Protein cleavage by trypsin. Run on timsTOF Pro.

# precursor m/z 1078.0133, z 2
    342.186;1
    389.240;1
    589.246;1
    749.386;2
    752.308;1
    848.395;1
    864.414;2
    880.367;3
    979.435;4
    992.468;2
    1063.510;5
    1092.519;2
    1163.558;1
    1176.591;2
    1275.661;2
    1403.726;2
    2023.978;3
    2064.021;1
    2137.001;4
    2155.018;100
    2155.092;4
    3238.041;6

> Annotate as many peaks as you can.
389.24 -> y3 +ELK, 749.39 -> y6 +C(cam)TV, 864.41 -> y7 +D, 992.47 -> y8 +Q, 1063.51 -> y9 +A, 1176.59 -> y10 +L, 1275.66 -> y11 +V, 1403.73 -> y12 +Q, 2023.98 -> y17, 342.19 -> b3 +MPL, 589.25 -> b5 +SC(cam), 752.31 -> b6 +Y, 880.37 -> b7 +Q, 979.44 -> b8 +V, 1092.52 -> b9 +L, 1163.56 -> b10 +A, 2155.02 -> p

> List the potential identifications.
  MPLSC(cam)YQVLAQDC(cam)TVELK: very strong

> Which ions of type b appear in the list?
b3, b5, b6, b7, b8, b9 and b10.

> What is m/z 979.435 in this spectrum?
You are looking at b8 at m/z 979.435, which corresponds to the first 8 residues (MPLSCYQV), charge 1+.

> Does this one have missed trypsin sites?
No site was missed.